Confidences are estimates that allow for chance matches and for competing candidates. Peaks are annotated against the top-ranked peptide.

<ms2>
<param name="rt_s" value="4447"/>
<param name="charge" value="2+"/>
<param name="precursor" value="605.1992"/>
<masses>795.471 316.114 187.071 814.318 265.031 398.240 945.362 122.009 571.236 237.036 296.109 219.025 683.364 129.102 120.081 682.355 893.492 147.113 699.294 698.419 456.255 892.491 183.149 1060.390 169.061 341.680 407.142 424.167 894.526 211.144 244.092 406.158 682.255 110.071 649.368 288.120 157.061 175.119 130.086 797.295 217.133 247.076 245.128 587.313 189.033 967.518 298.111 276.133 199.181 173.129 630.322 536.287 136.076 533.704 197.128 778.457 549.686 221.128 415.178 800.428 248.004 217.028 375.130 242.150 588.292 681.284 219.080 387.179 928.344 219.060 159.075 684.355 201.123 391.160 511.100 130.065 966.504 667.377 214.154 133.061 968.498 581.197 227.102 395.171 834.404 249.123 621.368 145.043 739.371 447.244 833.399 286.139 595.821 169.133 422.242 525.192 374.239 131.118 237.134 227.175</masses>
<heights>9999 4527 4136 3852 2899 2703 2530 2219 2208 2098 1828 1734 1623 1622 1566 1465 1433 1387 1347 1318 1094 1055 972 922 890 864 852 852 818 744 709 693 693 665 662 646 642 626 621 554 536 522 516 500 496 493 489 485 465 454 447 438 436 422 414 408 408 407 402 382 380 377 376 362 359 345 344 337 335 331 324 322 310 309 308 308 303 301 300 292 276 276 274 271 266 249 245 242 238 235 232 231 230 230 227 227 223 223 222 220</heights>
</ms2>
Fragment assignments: 147.113 y(1) +K, 296.109 y(2) +C(mmts), 424.167 y(3) +Q, 571.236 y(4) +F, 699.294 y(5) +Q, 814.318 y(6) +D, 945.362 y(7) +M, 1060.390 y(8) +D, 265.031 b(2) +C(mmts)D, 511.100 b(4) +MD, 129.102 y(1)-H2O, 130.086 y(1)-NH3, 406.158 y(3)-H2O, 407.142 y(3)-NH3, 797.295 y(6)-NH3, 928.344 y(7)-NH3, 122.009 a(1), 237.036 a(2), 391.160 int(DQF), 120.081 Imm-F
Likeliest peptide: C(mmts)DMDQFQC(mmts)K
Conf.: high
Mods: methylthio (MMTS) blocking on C1 and methylthio (MMTS) blocking on C8
Chemical formula: C46H72N12O16S5
Calculated mass: 1208.3793 Da
Mass error: +3.8 ppm
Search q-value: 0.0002
Protein: Prolow-density lipoprotein receptor-related protein 1 (Lrp1, G3V928)
Precursor neutral mass: 1208.384 Da

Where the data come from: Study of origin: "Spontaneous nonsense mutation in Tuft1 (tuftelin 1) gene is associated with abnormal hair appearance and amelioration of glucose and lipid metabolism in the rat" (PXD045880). The material is from Rattus norvegicus. The sample: strain: BXH6 recombinant inbred; material: liver; genotype: wild type. Digestion protease: trypsin. The mass spectrometer used was Orbitrap Exploris 480, with HCD as the fragmentation method.